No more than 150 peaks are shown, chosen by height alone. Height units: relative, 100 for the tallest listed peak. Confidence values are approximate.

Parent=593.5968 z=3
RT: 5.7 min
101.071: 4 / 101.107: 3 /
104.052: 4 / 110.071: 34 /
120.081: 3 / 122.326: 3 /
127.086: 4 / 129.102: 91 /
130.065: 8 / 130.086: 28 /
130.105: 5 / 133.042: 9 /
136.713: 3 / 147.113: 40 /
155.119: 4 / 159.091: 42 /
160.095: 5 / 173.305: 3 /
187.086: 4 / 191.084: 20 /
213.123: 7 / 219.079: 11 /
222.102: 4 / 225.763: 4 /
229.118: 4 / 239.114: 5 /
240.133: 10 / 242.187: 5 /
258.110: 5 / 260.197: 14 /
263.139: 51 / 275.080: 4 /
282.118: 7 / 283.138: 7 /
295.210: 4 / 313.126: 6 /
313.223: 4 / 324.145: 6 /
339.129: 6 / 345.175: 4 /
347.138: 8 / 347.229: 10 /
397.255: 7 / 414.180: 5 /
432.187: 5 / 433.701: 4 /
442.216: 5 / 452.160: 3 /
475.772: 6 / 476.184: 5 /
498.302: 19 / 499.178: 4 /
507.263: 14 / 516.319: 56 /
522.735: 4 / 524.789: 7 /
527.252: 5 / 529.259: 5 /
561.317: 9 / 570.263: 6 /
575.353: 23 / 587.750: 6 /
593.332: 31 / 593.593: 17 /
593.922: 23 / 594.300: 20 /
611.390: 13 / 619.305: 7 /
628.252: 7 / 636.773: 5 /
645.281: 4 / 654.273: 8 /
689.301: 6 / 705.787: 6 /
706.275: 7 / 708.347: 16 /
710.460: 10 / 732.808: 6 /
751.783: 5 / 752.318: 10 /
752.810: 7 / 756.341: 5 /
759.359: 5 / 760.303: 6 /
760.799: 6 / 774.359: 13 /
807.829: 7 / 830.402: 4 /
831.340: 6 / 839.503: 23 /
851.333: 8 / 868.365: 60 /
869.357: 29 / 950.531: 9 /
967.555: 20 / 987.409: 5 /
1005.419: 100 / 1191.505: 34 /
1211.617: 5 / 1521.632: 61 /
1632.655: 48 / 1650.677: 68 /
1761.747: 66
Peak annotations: y(1) +K at 147.11, y(2) +L at 260.20, y(3) +S at 347.23, y(4) +C[+57.0215] at 507.26, y(6) +NS at 708.35, y(7) +C[+57.0215] at 868.37, y(8) +H at 1005.42, y(9) +W at 1191.51, y(10)^2 +W at 689.30, y(11)^2 +S at 732.81, y(12) +G at 1521.63, y(13) +E at 1650.68, b(6) at 774.36, b(10)^2 at 636.77, b(12)^2 +C[+57.0215]S at 760.30, b(13) +L at 1632.66, y(1)-H2O at 129.10, y(1)-NH3 at 130.09, y(2)-H2O at 242.19, y(7)-NH3 at 851.33, y(8)-H2O at 987.41, y(9)-NH3^2 at 587.75, y(12)-H2O^2 at 752.32, y(12)-NH3^2 at 752.81, b(2)-H2O at 240.13, b(5)-H2O at 570.26, b(6)-H2O at 756.34, b(10)-NH3^2 at 628.25, b(12)-NH3^2 at 751.78, b(13)-H2O^2 at 807.83, a(1) at 101.11, prec^3 at 593.59, int(C[+57.0215]N) at 275.08, int(WH) at 324.15, immonium H at 110.07, immonium C(cam) at 133.04, immonium W at 159.09, y(1)-H2O M+1 at 130.11, immonium W M+1 at 160.10, prec^3 M+1 at 593.92, b(12)^2 M+1 at 760.80
Peptide call: KEGSWWHC[+57.0215]NSC[+57.0215]SLK 99%
PTMs: carbamidomethylation on C8 and carbamidomethylation on C11
Formula: C76H111N23O23S2
Monoisotopic mass: 1777.7665 Da
Precursor mass error: +1.2 ppm
Backbone bonds with an ion: 12 of 13
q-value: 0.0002
Neutral mass: 1777.769 Da
Order not fixed by the main ion series: N9-S10

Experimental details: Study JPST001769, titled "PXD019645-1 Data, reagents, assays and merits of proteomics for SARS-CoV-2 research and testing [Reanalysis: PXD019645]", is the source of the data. Protease: trypsin. MS/MS acquired on Orbitrap Fusion Lumos.